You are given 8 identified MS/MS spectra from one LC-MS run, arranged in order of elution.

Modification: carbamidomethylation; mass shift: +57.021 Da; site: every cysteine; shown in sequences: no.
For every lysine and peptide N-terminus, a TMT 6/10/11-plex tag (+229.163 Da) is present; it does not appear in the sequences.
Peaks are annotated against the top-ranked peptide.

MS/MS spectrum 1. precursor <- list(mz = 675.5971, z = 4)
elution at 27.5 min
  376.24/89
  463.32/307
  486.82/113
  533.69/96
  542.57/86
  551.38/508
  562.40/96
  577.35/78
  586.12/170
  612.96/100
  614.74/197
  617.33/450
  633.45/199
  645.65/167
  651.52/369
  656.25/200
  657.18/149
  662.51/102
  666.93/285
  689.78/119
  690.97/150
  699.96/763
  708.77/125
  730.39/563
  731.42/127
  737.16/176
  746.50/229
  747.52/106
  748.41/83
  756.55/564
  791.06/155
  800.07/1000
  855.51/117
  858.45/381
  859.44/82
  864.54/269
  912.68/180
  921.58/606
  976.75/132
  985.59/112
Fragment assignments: 376.24 = y1 +K; 463.32 = y2 +S; 633.45 = y4 +GL; 748.41 = y5 +D; 562.40 = y8^2 +HHT; 612.96 = y9^2 +T; 656.25 = y10^2 +S; 699.96 = y11^2 +S; 756.55 = y12^2 +L; 800.07 = y13^2 +S; 864.54 = y14^2 +E; 921.58 = y15^2 +N; 985.59 = y16^2 +Q; 617.33 = b4; 730.39 = b5 +L; 858.45 = b6 +Q; 651.52 = b10^2; 791.06 = y13-18^2; 976.75 = b16^2 or y16-18^2; 859.44 = b6 isotope
Possible peptides: {"SENGLQNESLSSTHHTDGLSK": "99%"}
Explained intensity: 67% | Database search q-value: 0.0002

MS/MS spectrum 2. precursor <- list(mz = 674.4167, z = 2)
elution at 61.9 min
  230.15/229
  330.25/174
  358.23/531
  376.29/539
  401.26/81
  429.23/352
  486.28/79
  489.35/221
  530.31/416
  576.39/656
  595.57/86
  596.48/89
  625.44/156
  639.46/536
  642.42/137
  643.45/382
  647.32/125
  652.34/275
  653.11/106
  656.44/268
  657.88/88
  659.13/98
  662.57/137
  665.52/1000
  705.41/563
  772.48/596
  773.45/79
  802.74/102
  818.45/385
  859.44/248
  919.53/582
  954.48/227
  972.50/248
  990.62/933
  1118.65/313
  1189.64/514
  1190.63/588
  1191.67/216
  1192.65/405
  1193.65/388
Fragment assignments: 376.29 = y1 +K; 489.35 = y2 +L; 576.39 = y3 +S; 705.41 = y4 +E; 818.45 = y5 +I; 919.53 = y6 +T; 990.62 = y7 +A; 358.23 = b1 +Q; 429.23 = b2 +A; 530.31 = b3 +T; 643.45 = b4 +I; 772.48 = b5 +E; 859.44 = b6 +S; 972.50 = b7 +L; 625.44 = b4-18; 954.48 = b7-18; 330.25 = a1; 401.26 = a2; 665.52 = precursor-18^2; 773.45 = b5 isotope
Possible peptides: {"QATIESLK": "99%"}
Explained intensity: 64% | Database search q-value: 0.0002

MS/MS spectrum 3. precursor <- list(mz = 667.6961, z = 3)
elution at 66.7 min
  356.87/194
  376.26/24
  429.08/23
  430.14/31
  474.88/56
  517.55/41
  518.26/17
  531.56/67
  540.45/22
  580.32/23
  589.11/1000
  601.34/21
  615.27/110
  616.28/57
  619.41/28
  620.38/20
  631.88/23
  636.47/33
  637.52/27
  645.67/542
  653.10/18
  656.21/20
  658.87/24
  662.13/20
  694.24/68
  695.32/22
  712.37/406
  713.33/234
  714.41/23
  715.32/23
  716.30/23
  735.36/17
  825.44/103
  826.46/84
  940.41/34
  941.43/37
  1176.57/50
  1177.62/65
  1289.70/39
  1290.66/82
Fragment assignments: 518.26 = y5; 615.27 = y6 +P; 712.37 = y7 +P; 356.87 = y7^2; 825.44 = y8 +I; 940.41 = y9 +D; 474.88 = b6^2; 1176.57 = b8 +LD; 589.11 = b8^2; 1289.70 = b9 +I; 645.67 = b9^2; 430.14 = y4-17; 636.47 = b9-18^2; 616.28 = y6 isotope; 713.33 = y7 isotope
Possible peptides: {"RFETANLDIPPANASR": "99%"}
Explained intensity: 77% | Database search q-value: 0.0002

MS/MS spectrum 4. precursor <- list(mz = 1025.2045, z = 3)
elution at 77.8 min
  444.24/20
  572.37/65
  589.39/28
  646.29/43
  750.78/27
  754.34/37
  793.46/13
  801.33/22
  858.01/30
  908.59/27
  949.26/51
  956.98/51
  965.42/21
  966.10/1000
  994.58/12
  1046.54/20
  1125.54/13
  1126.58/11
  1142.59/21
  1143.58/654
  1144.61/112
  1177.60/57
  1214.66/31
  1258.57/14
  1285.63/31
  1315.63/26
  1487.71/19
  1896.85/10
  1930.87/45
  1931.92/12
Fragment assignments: 793.46 = y4; 1046.54 = y7 +PGV; 1143.58 = y8 +P; 572.37 = y8^2; 1258.57 = y9 +D; 1896.85 = y15; 949.26 = y15^2; 1214.66 = y18^2 +SSK; 1315.63 = y20^2 +SD; 444.24 = b2 +VD; 646.29 = b4 +SD; 1177.60 = b7 +SSK; 589.39 = b7^2; 750.78 = b10^2 +PPE; 801.33 = b11^2 +T; 858.01 = b12^2 +L; 908.59 = b13^2 +T; 1930.87 = b14 +D; 966.10 = b14^2; 1285.63 = b20^2; 956.98 = b14-18^2; 1144.61 = y8 isotope; 1931.92 = b14 isotope
Possible peptides: {"VDSDSSKPPETLTDPPGVCQEK": "99%"}
Explained intensity: 95% | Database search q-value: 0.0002

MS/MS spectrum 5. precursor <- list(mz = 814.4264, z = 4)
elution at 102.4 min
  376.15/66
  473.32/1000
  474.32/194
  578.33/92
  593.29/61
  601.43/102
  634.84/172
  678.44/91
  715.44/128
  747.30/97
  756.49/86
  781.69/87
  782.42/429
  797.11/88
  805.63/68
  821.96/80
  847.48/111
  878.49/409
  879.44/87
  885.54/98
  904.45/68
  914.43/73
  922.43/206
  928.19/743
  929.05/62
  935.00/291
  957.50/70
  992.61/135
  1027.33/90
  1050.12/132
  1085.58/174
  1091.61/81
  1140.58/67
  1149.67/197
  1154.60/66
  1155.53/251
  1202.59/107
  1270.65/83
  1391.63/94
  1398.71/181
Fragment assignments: 376.15 = y1 +K; 473.32 = y2 +P; 601.43 = y3 +Q; 715.44 = y4 +N; 957.50 = y6 +NQ; 1085.58 = y7 +Q; 1155.53 = b8; 578.33 = b8^2; 634.84 = b9^2 +I; 678.44 = b10^2 +S; 821.96 = b13^2 +SSL; 878.49 = b14^2 +L; 935.00 = b15^2 +L; 992.61 = b16^2 +D; 1050.12 = b17^2 +D; 1149.67 = b19^2 +AQ; 1270.65 = b21^2 +NQ; 1391.63 = b23^2 +NQ; 756.49 = b12-18^2; 1140.58 = b19-18^2; 474.32 = y2 isotope
Possible peptides: {"AHTISQQCISSSLLLDDAQNQNQPK": "99%"}
Explained intensity: 58% | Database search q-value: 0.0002

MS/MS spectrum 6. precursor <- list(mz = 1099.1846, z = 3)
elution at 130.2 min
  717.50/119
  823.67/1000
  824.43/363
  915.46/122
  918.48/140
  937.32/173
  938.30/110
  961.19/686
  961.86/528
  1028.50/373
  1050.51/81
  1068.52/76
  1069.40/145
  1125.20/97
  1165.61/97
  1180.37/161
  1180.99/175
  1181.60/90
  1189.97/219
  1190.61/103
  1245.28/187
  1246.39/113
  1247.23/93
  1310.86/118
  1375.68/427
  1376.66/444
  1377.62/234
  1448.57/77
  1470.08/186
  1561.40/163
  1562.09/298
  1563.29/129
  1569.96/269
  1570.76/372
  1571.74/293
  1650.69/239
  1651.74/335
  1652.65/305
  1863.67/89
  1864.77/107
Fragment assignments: 918.48 = y7; 1375.68 = y11; 1650.69 = y13 +CD; 937.32 = b5; 1050.51 = b6 +L; 717.50 = b9^2 +NLR; 823.67 = b11^2 +PD; 961.19 = b13^2 +CD; 1125.20 = b16^2 +TQV; 1189.97 = b17^2 +E; 1561.40 = b23^2; 1180.37 = y19^2 or b17-18^2; 938.30 = b5 isotope; 1376.66 = y11 isotope
Possible peptides: {"ECCEELNLRPDCDTQVELQFQLNR": "90%"}
Explained intensity: 43% | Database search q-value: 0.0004

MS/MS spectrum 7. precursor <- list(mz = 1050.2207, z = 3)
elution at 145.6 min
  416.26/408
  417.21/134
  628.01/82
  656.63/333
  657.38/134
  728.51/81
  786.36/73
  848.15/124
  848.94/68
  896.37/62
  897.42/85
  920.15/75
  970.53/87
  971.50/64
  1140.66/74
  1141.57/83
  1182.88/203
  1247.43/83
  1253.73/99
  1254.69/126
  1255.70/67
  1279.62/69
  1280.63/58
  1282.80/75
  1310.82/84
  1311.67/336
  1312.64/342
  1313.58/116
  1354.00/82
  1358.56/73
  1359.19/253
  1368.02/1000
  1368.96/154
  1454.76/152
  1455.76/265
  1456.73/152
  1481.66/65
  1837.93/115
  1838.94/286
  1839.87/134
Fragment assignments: 416.26 = y4; 657.38 = y7 +AGI; 786.36 = y8 +E; 1311.67 = y14; 656.63 = y14^2; 848.15 = y18^2; 1838.94 = y20 +GS; 920.15 = y20^2; 970.53 = b8; 1140.66 = b10 +GL; 1253.73 = b11 +L; 1454.76 = b14 +GGS; 1837.93 = b18; 1282.80 = a12; 1310.82 = b12 or b27^2; 417.21 = y4 isotope; 971.50 = b8 isotope; 1312.64 = y14 isotope; 1839.87 = y20 isotope
Possible peptides: {"VEGGSPTLGLLGGSPSAQPGTGNVEAGIPSGR": "90%"}
Explained intensity: 49% | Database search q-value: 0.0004

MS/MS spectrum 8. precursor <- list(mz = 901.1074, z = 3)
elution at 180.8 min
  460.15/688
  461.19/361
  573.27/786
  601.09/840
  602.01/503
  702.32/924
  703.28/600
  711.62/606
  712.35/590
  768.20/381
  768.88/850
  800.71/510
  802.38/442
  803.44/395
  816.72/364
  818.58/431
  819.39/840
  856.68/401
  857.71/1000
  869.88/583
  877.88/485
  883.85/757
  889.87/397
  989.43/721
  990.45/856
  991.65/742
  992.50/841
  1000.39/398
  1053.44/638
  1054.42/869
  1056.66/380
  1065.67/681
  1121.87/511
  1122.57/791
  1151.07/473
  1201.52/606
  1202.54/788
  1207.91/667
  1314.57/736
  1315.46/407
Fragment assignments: 460.15 = y6; 573.27 = y7 +L; 702.32 = y8 +E; 989.43 = y11 +SSL; 1053.44 = b7; 1000.39 = b16^2
Possible peptides: {"WSGENSYFINGDISSLELGGGGGR": "90%"}
Explained intensity: 17% | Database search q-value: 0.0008

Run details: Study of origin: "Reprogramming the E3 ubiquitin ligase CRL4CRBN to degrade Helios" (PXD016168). Species of origin: Homo sapiens. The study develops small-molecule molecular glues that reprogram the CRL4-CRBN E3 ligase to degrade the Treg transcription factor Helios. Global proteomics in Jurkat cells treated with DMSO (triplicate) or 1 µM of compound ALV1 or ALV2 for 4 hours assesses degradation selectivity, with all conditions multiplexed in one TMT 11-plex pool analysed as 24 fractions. The sample: run type: fraction series; strain: Jurkat; material: cells; health: T-cell acute lymphoblastic leukemia cell line; time: 4 hours; tmt channels: vehicle (DMSO) x3, ALV1 1 µM, ALV2 1 µM; fraction: 1. The protein sample was treated with trypsin for digestion. Mass spectrometer: Orbitrap Fusion Lumos. Fragmentation method: CID. Fragment masses are of low resolution, good to about 0.5 m/z.